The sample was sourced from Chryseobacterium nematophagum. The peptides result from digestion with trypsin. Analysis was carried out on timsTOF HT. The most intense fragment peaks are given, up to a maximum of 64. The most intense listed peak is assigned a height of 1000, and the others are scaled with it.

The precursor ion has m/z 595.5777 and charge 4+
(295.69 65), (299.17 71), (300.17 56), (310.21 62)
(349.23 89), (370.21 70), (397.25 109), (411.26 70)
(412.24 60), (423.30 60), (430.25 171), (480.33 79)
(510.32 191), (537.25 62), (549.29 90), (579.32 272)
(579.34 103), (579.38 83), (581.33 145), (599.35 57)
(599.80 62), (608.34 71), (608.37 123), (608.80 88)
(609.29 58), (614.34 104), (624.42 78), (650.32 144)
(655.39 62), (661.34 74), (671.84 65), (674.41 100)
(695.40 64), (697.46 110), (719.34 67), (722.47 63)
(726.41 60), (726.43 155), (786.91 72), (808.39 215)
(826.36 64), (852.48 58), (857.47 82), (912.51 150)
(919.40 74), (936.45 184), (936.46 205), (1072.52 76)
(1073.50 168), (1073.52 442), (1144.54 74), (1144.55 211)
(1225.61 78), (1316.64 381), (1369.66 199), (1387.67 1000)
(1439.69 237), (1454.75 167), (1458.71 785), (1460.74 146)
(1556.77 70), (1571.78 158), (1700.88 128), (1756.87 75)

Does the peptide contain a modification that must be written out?
No modification to report.

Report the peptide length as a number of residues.
A total of 23 residues.

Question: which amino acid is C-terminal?
It is arginine (R).

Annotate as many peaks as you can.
{"310.21": "internal-PVL", "370.21": "internal-GQIA", "397.25": "b(4)", "423.30": "internal-PVLL", "510.32": "b(5)", "537.25": "y(9)++", "579.32": "y(5)", "650.32": "y(12)-NH3++", "808.39": "y(7)", "936.45": "y(8)", "1073.52": "y(9)", "1144.55": "y(10)", "1316.64": "y(12)", "1369.66": "y(13)-H2O", "1387.67": "y(13)", "1458.71": "y(14)", "1571.78": "y(15)", "1756.87": "y(17)"}

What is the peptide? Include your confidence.
  LSPVLLGQIAATAAHQNDGAYIR, 99%
Looks chimeric with: SELLDQWWAPKPWK [z=3] - y(5) 655.39, y(6) 726.43, y(7) 912.51, y(11) 1454.75